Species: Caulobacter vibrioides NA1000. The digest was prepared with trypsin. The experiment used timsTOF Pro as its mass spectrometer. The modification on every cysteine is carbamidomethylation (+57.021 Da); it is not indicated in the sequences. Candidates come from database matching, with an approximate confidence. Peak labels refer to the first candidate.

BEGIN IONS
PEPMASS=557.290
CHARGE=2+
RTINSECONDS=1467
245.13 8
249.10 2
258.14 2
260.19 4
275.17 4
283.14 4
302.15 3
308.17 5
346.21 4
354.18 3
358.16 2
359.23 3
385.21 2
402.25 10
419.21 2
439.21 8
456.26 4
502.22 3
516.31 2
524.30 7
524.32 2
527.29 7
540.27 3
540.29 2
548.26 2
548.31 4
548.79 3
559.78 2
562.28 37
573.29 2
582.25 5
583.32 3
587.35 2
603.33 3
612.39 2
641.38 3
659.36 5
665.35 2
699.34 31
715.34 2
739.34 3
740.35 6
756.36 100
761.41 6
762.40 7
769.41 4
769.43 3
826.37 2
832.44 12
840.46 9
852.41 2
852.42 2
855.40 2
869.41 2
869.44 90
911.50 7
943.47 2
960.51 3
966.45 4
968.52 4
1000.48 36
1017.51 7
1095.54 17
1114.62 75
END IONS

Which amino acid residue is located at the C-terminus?
That is arginine (R).

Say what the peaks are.
* 402.25 = y_4
* 562.28 = y_5
* 699.34 = y_6
* 756.36 = y_7
* 869.44 = y_8
* 1000.48 = y_9
* 245.13 = b_2
* 826.37 = b_8
* 739.34 = y_7-17
* 852.41 = y_8-17
* 308.17 = internal IGH

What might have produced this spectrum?
* LMIGHCGGLR, probable

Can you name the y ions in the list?
y4, y5, y6, y7, y8 and y9.

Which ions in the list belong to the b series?
b2 and b8.

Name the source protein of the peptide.
AMP nucleosidase (amn, A0A0H3C461), residues 301 to 310.

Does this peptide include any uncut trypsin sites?
No missed sites.